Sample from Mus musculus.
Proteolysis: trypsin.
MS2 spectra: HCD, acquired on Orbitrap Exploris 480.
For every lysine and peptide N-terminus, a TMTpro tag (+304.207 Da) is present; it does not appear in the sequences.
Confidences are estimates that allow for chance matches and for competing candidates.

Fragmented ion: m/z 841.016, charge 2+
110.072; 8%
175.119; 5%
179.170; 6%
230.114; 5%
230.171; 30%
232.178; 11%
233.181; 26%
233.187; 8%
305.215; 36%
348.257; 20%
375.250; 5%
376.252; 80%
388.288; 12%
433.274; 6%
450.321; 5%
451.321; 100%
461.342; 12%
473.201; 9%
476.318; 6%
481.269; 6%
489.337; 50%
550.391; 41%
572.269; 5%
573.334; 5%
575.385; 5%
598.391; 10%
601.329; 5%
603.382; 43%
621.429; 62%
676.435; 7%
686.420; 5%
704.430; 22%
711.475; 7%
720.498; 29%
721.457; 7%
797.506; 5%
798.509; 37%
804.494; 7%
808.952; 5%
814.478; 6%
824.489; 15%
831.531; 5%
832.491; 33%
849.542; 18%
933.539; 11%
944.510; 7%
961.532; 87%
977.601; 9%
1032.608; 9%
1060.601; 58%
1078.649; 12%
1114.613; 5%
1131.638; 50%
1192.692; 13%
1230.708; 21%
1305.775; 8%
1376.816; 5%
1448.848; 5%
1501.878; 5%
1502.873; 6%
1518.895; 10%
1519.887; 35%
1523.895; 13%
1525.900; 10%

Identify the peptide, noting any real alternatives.
* AINTQEVAVK | 99%

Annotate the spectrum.
451.321 → y1
961.532 → b6
376.252 → b1
621.429 → y3
1060.601 → b7
1131.638 → b8
489.337 → b2
603.382 → b3
550.391 → y2
305.215 → intact tag
832.491 → b5
720.498 → y4
704.430 → b4
1230.708 → b9
348.257 → a1
849.542 → y5
1192.692 → y8
461.342 → a2
1078.649 → y7
933.539 → a6
977.601 → y6
473.201 → internal-NTQE
1032.608 → a7
1305.775 → y9
676.435 → a4
944.510 → b6-NH3
804.494 → a5
814.478 → b5-H2O
575.385 → a3
1114.613 → b8-NH3
686.420 → b4-H2O
831.531 → y5-H2O
230.114 → internal-TQ

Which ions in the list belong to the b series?
b1, b2, b3, b4, b5, b6, b7, b8 and b9.

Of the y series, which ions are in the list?
y1, y2, y3, y4, y5, y6, y7, y8 and y9.

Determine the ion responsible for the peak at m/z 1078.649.
m/z 1078.649 is assigned as y7, that is, the last 7 residues (TQEVAVK), charge 1+.